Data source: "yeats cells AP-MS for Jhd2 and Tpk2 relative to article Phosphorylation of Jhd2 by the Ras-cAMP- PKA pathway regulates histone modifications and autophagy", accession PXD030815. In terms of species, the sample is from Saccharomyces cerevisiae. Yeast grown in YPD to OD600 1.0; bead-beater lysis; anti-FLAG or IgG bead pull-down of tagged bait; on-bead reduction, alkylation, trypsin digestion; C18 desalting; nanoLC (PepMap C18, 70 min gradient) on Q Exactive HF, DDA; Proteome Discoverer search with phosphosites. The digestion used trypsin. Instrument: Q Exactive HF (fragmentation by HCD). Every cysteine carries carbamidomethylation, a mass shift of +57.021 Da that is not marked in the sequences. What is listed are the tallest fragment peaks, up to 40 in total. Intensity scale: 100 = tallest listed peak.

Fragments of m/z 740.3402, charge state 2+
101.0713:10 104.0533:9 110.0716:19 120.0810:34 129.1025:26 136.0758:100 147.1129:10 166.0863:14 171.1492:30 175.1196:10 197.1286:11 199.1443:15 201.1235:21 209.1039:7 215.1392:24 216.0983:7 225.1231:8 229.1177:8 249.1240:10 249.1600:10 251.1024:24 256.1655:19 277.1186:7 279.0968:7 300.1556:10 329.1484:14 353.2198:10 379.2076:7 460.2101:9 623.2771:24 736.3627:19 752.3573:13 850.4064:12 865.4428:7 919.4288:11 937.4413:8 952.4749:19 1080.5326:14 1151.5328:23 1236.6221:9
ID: HAGIEDINSVDYF
Confidence: very strong, 99%
PTMs: none; Calculated monoisotopic mass: 1478.6678 Da; Mass error: -1.3 ppm; Share of listed intensity explained: 57%; Cleavages seen: 8 of 12; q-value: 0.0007; From protein: Acetyl-CoA acetyltransferase (ERG10, P41338); Species: Saccharomyces cerevisiae; Observed mass: 1478.666 Da; Order taken from the database: H1-A2, G3-I4, E5-D6, V10-D11
Matched peaks: 110.0716 is immonium H, 120.0810 is immonium F, 136.0758 is immonium Y, 166.0863 is y1, 201.1235 is internal-DI-CO, 209.1039 is b2, 229.1177 is internal-DI, 251.1024 is internal-DY-CO, 279.0968 is internal-DY, 300.1556 is internal-GIE, 329.1484 is y2, 379.2076 is b4, 460.2101 is b9-H2O++, 623.2771 is b6, 736.3627 is b7, 850.4064 is b8, 919.4288 is b9-H2O, 937.4413 is b9, 1151.5328 is b11